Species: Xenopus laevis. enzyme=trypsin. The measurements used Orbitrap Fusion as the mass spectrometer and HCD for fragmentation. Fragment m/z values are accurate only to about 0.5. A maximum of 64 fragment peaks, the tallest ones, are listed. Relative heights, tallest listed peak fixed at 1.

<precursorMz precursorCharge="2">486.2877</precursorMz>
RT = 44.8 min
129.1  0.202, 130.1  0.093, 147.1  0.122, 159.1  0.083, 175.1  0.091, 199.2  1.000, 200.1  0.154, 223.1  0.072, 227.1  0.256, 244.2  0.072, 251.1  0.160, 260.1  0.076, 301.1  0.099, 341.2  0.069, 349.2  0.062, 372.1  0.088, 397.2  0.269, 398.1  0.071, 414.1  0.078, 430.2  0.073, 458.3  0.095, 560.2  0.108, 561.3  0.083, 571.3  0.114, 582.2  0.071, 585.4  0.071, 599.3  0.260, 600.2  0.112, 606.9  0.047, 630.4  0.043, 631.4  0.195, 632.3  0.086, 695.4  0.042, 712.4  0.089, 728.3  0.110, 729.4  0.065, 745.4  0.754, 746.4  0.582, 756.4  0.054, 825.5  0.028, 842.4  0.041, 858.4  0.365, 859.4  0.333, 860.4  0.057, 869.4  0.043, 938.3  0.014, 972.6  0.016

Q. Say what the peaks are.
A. y1 +K at 147.1 | y2 +L at 260.1 | y3 +H at 397.2 | y4 +Y at 560.2 | y5 +A at 631.4 | y6 +N at 745.4 | y7 +L at 858.4 | b2 +IL at 227.1 | b3 +N at 341.2 | b6 +AYH at 712.4 | b7 +L at 825.5 | y1-H2O at 129.1 | y6-NH3 at 728.3 | b6-NH3 at 695.4 | a2 at 199.2 | y3 isotope at 398.1 | y5 isotope at 632.3 | y6-NH3 isotope at 729.4

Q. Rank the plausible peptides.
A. ILNAYHLK
Posterior probability: 0.99

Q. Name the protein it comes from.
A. MGC82602 protein (MGC82602, Q6GPU5), residues 86 to 93 (shared; other genes: 1).

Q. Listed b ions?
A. b2, b3, b6 and b7.